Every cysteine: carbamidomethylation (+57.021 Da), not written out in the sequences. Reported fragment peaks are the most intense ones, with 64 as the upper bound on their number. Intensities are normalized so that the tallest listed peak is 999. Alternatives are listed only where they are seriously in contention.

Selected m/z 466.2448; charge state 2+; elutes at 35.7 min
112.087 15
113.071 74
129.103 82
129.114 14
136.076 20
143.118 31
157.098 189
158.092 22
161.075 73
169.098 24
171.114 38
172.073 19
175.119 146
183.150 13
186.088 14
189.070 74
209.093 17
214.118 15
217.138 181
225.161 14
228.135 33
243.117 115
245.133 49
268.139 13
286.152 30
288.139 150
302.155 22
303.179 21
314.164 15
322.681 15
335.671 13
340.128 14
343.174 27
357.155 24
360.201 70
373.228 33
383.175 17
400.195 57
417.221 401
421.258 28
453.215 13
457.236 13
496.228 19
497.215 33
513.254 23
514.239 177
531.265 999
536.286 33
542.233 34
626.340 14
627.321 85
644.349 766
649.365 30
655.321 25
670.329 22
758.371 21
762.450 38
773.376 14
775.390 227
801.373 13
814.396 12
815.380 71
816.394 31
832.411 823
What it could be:
#1 VGMLNGGQR	0.99
PTMs: none
Elemental formula: C37H66N14O12S
Theoretical neutral mass: 930.4705 Da
Precursor mass error: +4.8 ppm
Bonds covered: 8 of 8
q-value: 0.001
Taxon: Homo sapiens
Measured neutral mass: 930.475 Da
Order not shown by the fragments: none
Fragment assignments:
112.087: imm R-NH3
129.103: a2
129.114: imm R
157.098: b2
158.092: y1-NH3
161.075: int. GM-CO
172.073: int. NG
175.119: y1
186.088: int. GQ
189.070: int. GM
217.138: int. ML-CO
228.135: int. LN
245.133: int. ML
286.152: y2-NH3
288.139: b3
302.155: int. GML
303.179: y2
314.164: y6-NH3++
322.681: y6++
343.174: y3-NH3
357.155: int. NGGQ
360.201: y3
400.195: y4-NH3
417.221: y4
457.236: precursor-H2O++
514.239: y5-NH3
531.265: y5
627.321: y6-NH3
644.349: y6
775.390: y7
815.380: y8-NH3
832.411: y8

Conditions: Species sampled: Homo sapiens. Cleavage enzyme: trypsin. Recorded with HCD fragmentation (instrument: Orbitrap Fusion Lumos).